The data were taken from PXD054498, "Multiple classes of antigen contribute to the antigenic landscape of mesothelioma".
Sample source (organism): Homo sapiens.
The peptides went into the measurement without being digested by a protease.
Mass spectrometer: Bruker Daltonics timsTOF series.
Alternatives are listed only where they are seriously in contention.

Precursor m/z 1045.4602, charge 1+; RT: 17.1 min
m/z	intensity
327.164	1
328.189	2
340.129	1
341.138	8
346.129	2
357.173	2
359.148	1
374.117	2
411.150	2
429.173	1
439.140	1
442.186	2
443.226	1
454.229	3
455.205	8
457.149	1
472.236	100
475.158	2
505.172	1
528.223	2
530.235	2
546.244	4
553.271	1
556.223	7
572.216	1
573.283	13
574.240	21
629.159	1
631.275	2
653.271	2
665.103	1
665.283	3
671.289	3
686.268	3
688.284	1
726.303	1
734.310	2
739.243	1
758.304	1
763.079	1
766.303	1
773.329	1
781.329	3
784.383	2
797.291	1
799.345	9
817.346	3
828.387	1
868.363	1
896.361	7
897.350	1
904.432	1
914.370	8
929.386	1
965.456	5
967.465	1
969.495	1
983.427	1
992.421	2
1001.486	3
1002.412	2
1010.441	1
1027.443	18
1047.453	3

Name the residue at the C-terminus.
Leucine or isoleucine (L/I).

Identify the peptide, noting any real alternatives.
VEDETPQDL - 98%

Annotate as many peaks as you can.
472.24 = y4; 574.24 = b5; 1027.44 = precursor-H2O; 573.28 = y5; 799.35 = b7; 914.37 = b8; 455.21 = y4-NH3; 896.36 = b8-H2O; 556.22 = b5-H2O; 546.24 = a5; 781.33 = b7-H2O; 454.23 = y4-H2O; 817.35 = y7; 671.29 = b6; 357.17 = y3-H2O; 442.19 = int. TPQD; 475.16 = int. EDET; 653.27 = b6-H2O; 346.13 = int. DET; 374.12 = int. EDE; 897.35 = b8-NH3; 929.39 = y8-NH3; 327.16 = int. TPQ

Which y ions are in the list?
y4, y5 and y7.